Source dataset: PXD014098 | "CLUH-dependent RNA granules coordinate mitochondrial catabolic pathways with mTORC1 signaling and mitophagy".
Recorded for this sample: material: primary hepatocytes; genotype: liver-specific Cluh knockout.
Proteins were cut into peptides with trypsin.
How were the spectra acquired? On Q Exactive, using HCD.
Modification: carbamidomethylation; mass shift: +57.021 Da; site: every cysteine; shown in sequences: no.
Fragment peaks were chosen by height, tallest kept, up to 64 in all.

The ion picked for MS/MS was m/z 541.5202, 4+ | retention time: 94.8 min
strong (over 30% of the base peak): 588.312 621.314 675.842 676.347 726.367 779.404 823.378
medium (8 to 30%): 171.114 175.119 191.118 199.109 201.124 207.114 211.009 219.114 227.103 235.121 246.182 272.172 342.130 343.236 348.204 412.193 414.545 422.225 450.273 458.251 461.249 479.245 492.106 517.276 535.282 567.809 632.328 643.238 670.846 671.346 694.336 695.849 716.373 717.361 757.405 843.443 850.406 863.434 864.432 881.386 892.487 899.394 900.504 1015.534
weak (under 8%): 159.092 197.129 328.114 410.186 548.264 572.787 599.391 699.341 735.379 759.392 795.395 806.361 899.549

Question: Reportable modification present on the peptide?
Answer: No, there is none to report.

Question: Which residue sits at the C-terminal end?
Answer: Lysine (K)

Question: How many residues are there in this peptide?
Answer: 18 amino acid residues.

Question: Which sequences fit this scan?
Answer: PHLMSQEVPEDWDKQPVK
Probability: 0.99
Could also be: nothing close

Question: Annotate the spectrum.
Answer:
621.31  y10^2+
726.37  y12-18^2+
823.38  b7
235.12  b2
343.24  y3
694.34  b6
1015.53  y8
199.11  internal-PE-28
479.25  b4
342.13  internal-PED
414.55  y10^3+
412.19  b7^2+
227.10  internal-PE
643.24  internal-PEDWD
348.20  b3
900.50  y7
246.18  y2
671.35  y11^2+ M+1
670.85  y11^2+
548.26  b5-18
599.39  y5
159.09  immonium W
197.13  internal-VP
572.79  y9^2+

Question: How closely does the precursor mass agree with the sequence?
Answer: Error in ppm: +2.3 (calculated m/z 541.5189).